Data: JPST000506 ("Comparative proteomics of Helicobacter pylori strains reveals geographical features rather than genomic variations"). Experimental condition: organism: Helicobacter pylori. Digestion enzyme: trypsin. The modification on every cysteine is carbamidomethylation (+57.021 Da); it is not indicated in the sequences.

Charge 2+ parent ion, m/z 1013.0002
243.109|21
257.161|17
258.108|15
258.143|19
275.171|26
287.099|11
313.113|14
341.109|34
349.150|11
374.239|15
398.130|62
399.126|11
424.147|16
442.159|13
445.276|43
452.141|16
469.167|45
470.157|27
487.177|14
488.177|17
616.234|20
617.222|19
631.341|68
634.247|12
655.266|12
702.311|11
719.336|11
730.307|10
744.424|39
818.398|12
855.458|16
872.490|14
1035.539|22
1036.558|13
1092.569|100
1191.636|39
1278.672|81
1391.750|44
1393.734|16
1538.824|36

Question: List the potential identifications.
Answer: EDNGAFLSVGYQIGEAVQK (very high, 99%)

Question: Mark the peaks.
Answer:
243.109: int NGA
257.161: y(2)-H2O
258.108: int GEA
258.143: y(2)-NH3
275.171: y(2)
287.099: int DNG
341.109: b(3)-H2O
349.150: int GYQ
374.239: y(3)
398.130: b(4)-H2O
399.126: b(4)-H2O+i
445.276: y(4)
469.167: b(5)-H2O
487.177: b(5)
616.234: b(6)-H2O
617.222: b(6)-NH3
631.341: y(6)
634.247: b(6)
730.307: b(7)-NH3
744.424: y(7)
855.458: y(8)-NH3
872.490: y(8)
1035.539: y(9)
1036.558: y(9)+i
1092.569: y(10)
1191.636: y(11)
1278.672: y(12)
1391.750: y(13)
1538.824: y(14)